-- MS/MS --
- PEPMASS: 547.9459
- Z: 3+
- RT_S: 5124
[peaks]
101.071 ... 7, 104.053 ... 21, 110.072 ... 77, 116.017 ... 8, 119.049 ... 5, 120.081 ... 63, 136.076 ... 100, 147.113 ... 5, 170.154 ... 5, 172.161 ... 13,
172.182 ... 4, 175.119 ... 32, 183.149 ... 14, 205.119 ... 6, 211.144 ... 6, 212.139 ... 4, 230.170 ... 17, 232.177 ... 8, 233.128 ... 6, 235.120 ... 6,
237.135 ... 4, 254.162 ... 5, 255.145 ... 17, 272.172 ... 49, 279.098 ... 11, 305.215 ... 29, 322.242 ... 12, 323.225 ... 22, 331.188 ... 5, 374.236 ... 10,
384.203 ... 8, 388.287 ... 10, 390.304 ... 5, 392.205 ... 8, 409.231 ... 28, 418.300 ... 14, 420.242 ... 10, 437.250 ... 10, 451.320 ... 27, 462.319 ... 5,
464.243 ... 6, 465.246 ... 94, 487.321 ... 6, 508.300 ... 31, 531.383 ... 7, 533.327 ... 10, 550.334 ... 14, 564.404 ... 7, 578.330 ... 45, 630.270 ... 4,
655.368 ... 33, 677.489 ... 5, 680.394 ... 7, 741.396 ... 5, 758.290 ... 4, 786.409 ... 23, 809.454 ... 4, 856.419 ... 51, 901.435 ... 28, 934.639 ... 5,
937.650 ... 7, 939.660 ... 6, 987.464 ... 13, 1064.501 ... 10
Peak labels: y1 +R at 175.119; y2 +P at 272.172; y3 +H at 409.231; y3^2 at 205.119; y4 +V at 508.300; y5 +F at 655.368; y6 +M at 786.409; y7 +D at 901.435; y8 +Y at 1064.501; b1 +[TMTpro]-C[Carbamidomethyl] at 465.246; b2 +I at 578.330; b3 +Y at 741.396; b4 +D at 856.419; b5 +M at 987.464; y2-H2O at 254.162; y2-NH3 at 255.145; y3-NH3 at 392.205; a1 at 437.250; a2 at 550.334; int HP at 235.120; int VH at 237.135; int YD at 279.098; int FVH at 384.203; imm. M at 104.053; imm. H at 110.072; imm. F at 120.081; imm. Y at 136.076; intact tag at 305.215
Candidates:
#1 [TMTpro]-C[Carbamidomethyl]IYDMFVHPR (secure, 99%)
Modifications: a TMTpro tag on the N-terminus and carbamidomethylation on C1; Elemental formula: C68[13C]7H113N17[15N]2O18S2; Monoisotopic mass: 1640.8128 Da; Matched intensity: 73%; Backbone bonds with an ion: 9 of 9; Organism: Homo sapiens; Residues whose order the peaks leave open: none

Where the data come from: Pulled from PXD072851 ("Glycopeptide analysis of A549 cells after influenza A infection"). Recorded for this sample: organism: Homo sapiens; influenza A virus; strain: A549; material: cells; fraction: F14. Proteolytic enzyme: trypsin. How were the ions fragmented? By HCD.